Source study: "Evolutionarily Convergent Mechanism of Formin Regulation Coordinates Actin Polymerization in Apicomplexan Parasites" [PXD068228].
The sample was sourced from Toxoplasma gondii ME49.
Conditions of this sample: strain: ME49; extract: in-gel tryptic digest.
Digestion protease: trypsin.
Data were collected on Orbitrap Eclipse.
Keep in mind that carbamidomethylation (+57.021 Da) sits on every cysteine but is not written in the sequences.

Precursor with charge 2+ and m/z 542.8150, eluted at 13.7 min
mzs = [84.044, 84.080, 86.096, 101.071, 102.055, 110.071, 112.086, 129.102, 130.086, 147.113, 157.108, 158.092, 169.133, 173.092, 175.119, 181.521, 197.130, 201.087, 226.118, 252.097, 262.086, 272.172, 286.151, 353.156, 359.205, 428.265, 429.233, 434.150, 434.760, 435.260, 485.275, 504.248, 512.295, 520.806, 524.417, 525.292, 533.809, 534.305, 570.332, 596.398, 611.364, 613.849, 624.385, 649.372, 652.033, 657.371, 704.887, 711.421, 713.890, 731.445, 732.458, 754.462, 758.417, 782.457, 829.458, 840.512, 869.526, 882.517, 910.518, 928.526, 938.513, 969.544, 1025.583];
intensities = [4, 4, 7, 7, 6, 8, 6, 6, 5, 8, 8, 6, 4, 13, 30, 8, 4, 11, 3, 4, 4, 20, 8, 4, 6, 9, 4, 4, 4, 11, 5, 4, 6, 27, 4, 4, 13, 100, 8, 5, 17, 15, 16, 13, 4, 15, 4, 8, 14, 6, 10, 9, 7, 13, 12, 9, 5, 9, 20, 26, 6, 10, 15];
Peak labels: {"y1 +R": 175.119, "y6": 657.371, "y7 +T": 758.417, "y8 +A": 829.458, "y9 +V": 928.526, "b4": 428.265, "b6 +PV": 624.385, "b7 +S": 711.421, "b8 +A": 782.457, "b9 +Q": 910.518, "y1-H2O": 157.108, "y1-NH3": 158.092, "y2-NH3": 286.151, "a8": 754.462, "a9": 882.517, "parent-H2O++": 533.809, "parent-NH3++": 534.305, "int PV-CO": 169.133, "int AT": 173.092, "int PV": 197.130, "imm. Q-NH3": 84.044, "imm. Q": 101.071, "imm. R-NH3": 112.086}
Interpretation: RVATPVSAQR (confident, 99%)
Formula: C45H81N17O14
Monoisotopic mass: 1083.6149 Da
Matched intensity: 52%
Backbone bonds with an ion: 8 of 9
Protein match: Uncharacterized protein (TGME49_263320, A0A125YZ15)
Residues: 157-166
Measured neutral mass: 1083.615 Da
Residues whose order the peaks leave open: P5-V6